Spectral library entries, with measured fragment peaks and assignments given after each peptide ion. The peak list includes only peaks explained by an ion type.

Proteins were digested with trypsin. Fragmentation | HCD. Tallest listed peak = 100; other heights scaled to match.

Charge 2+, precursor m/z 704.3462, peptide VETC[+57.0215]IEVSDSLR
(805.408 100) y7
(918.489 62) y8
(1179.565 46) y10
(577.294 46) y5
(201.122 42) a2
(676.357 42) y6
(229.118 39) b2
(375.235 32) y3
(1078.532 26) y9
(175.118 9) y1
(312.154 7) b3-H2O
(490.194 7) b4
ID confidence: 99%